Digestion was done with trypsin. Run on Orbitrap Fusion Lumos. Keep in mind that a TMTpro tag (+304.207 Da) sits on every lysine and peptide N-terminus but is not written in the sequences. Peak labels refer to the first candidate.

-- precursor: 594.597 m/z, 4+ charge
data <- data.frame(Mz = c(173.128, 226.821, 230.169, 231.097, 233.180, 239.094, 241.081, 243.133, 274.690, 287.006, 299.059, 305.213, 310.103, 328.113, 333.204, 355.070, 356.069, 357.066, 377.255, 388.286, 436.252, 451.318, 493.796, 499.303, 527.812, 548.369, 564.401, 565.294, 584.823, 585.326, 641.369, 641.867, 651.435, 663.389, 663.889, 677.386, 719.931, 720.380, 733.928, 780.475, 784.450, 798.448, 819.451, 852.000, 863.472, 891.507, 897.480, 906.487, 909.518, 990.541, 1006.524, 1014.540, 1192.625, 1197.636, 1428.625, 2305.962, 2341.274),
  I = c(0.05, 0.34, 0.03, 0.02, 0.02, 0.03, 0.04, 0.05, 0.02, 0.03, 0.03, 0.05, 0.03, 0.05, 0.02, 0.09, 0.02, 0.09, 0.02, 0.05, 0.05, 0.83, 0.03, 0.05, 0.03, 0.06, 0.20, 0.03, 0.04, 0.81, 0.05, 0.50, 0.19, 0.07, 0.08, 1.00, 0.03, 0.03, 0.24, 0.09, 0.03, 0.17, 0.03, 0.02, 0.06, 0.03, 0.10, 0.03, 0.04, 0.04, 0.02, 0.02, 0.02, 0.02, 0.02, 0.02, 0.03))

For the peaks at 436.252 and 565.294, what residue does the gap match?
The difference is 129.042, which corresponds to glutamate (E), residue mass 129.043.

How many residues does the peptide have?
Peptide length = 13 residues.

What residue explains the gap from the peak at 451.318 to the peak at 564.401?
The two peaks differ by 113.083; this matches leucine or isoleucine (L/I), residue mass 113.084.

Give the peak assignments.
677.386  b7 2+
451.318  y1
585.326  b5 2+
641.867  b6 2+
733.928  b8 2+
564.401  y2
651.435  y3
798.448  b9 2+
897.480  b11-H2O 2+
780.475  y4
436.252  b1
243.133  LE internal
499.303  b3 2+
305.213  cleaved tag
909.518  y5
527.812  b4 2+
565.294  b2
906.487  b11 2+
891.507  y5-H2O

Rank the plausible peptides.
MEKGDLALEESLK
Certainty: near certain

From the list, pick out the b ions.
b1, b2, b3, b4, b5, b6, b7, b8, b9 and b11.

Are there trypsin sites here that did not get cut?
Number missed: 1, directly after K3.

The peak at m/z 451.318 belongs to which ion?
Ion: y1. m/z: 451.318. Corresponds to the last residue (K), charge 1+.